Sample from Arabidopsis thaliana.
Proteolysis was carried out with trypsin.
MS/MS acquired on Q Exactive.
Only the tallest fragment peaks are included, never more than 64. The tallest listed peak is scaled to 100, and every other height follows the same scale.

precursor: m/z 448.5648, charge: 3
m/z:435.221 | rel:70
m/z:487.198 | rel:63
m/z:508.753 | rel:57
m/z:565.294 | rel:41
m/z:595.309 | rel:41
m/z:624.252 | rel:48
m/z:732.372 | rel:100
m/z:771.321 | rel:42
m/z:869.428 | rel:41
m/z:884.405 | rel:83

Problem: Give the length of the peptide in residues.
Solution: 11 residues long.

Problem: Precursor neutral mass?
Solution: 1342.673 Da, where the mass equals 3 times (m/z − 1.00728).

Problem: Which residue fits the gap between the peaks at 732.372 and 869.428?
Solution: Spacing 137.056 -> histidine (H), residue mass 137.059.

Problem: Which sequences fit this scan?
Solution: DVIFHHSFDVK (0.99)

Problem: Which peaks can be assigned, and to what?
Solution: {"y7²⁺": 435.221, "internal-HSFD": 487.198, "y8²⁺": 508.753, "y9²⁺": 565.294, "y5": 595.309, "y6": 732.372, "y7": 869.428}

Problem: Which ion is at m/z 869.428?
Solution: m/z 869.428 represents y7, namely the last 7 residues (HHSFDVK), charge 1+.

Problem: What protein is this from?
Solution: 4-alpha-glucanotransferase DPE2 (DPE2, Q8RXD9), residues 135 to 145; number of other genes with the same peptide: 3.